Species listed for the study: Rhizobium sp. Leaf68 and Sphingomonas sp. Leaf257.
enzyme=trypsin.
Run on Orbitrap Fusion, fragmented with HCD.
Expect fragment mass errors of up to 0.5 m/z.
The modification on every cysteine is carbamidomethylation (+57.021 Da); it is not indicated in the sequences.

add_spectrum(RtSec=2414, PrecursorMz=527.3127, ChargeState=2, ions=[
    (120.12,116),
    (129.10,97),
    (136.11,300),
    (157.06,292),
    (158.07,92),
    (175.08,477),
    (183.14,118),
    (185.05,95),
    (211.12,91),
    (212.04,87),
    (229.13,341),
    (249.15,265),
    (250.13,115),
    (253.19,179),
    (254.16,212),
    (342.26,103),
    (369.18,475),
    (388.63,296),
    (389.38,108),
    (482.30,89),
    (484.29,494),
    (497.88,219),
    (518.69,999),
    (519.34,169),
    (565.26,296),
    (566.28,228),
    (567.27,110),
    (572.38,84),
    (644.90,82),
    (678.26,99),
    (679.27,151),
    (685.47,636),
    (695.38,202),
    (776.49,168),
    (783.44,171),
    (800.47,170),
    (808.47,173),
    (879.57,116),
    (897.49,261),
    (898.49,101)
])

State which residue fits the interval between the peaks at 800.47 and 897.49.
That is a gap of 97.02, so it matches proline (P) (residue mass 97.05).

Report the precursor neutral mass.
1052.611 Da, found by subtracting 1.00728 from the m/z and multiplying the difference by 2.

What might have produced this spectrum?
RPDIAAALAR, very strong, 99%

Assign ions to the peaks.
518.69,p-H2O++
685.47,y7
484.29,y5-NH3
175.08,y1
369.18,b3
229.13,y2-NH3
157.06,y1-H2O
897.49,y9
254.16,b2
695.38,b7
808.47,b8
783.44,y8-NH3
800.47,y8
879.57,b9
342.26,y3-NH3
898.49,y9 13C
678.26,b7-NH3
129.10,a1
482.30,b4
572.38,y6

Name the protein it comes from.
Efflux transporter outer membrane subunit (N4G62_18105, A0ABU5LW23, Sphingomonas sanguinis), residues 280 to 289.

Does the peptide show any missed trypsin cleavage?
None.